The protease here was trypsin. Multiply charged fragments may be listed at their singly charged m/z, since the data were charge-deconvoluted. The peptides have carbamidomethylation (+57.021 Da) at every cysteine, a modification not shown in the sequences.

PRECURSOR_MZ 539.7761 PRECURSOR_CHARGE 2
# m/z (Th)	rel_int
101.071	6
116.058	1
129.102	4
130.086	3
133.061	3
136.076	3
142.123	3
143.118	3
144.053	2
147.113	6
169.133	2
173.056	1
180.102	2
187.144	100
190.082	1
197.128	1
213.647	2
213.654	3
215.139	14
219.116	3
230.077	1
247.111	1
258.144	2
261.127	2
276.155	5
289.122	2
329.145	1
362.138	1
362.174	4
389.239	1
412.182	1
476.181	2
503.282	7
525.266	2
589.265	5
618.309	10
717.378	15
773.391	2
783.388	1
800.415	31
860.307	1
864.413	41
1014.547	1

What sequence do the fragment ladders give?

The 2+ precursor ion, m/z 539.7761, has neutral mass 1077.538 Da.

Reading from the C-terminal end, the y series starts at water plus a proton (19.018):
y1 147.113: +128.095 = K
y2 276.155: +129.042 = E
y3 389.239: +113.084 = L/I
y4 503.282: +114.043 = N
y5 618.309: +115.027 = D
y6 717.378: +99.069 = V
y7 864.413: +147.035 = M(+15.99)
Subtract the last y ion from the whole peptide (MH+): 214.13 = a mass that would fit L/I + T

From a start of one proton (1.007), the b ions read from the N-terminal end:
b2 215.139: +214.132 = a mass that would fit L/I + T
b3 362.174: +147.035 = M(+15.99)

Putting the steps together: {214.132}M[+15.9949]VDNLEK. This is not a full sequence. L stands for leucine or isoleucine, which have the same mass.

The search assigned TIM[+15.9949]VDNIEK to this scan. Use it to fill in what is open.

Gap 214.132 -> TI (214.132)
The peptide's calculated mass is 1077.538 Da.

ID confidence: 0.99
Marked peaks:
y(1): 147.113
y(2): 276.155
y(3): 389.239
y(4): 503.282
y(5): 618.309
y(6): 717.378
y(7): 864.413
b(2): 215.139
b(3): 362.174
y(1)-H2O: 129.102
y(1)-NH3: 130.086
y(2)-H2O: 258.144
y(7)-CH4SO: 800.415
b(2)-H2O: 197.128
a(2): 187.144
internal M[+15.9949]V-CO: 219.116
internal DN: 230.077
internal M[+15.9949]V: 247.111
internal IM[+15.9949]: 261.127
internal VDN: 329.145
internal M[+15.9949]VD: 362.138
internal M[+15.9949]VDN: 476.181